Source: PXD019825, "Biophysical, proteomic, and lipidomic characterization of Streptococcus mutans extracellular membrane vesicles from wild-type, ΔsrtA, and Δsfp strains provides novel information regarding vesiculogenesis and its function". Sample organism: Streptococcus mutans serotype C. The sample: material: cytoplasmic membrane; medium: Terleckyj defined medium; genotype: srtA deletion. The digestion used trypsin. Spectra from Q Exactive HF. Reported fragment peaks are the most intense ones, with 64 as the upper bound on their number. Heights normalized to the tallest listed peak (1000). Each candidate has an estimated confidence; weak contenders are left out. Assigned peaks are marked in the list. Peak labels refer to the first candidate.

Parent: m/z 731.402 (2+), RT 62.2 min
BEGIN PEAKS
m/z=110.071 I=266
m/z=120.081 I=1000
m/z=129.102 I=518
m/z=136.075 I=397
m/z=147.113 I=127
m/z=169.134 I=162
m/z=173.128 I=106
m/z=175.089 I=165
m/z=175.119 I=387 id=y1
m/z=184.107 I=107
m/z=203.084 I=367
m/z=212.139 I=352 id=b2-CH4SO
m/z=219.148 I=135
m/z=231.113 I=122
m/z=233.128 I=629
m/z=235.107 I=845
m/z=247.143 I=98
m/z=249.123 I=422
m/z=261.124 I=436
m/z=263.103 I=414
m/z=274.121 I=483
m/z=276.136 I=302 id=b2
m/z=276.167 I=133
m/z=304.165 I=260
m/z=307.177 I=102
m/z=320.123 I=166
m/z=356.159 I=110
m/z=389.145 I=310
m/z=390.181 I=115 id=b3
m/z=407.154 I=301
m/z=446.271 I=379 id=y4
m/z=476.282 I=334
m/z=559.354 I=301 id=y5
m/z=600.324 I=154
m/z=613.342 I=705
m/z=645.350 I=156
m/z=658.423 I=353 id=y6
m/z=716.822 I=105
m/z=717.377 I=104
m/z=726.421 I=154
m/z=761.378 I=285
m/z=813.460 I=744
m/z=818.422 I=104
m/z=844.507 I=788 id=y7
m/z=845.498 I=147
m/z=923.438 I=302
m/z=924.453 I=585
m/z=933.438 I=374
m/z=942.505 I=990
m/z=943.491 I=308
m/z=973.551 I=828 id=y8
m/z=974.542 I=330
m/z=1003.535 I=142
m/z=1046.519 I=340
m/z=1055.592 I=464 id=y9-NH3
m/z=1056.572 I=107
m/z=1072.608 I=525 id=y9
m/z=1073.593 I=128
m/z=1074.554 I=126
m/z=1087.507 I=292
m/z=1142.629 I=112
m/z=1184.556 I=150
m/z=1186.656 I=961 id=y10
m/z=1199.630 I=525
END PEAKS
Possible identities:
- M[Oxidation]KNVEWVIGTLR (prob. 90%)
Share of listed intensity explained: 26%; Bonds covered: 8 of 11; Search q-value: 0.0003; Protein match: NAD(P)H-dependent oxidoreductase (IGS65_002795, A0AAX1K3Y3); Position in protein: 300-311
Probably co-isolated: DFGSIESIHSITR/2 at m/z 731.37, with 263.10 b2 | 276.17 y2 | 320.12 b3 | 407.15 b4 | 476.28 y4 | 613.34 y5 | 726.42 y6 | 813.46 y7 | 942.51 y8 | 1199.63 y11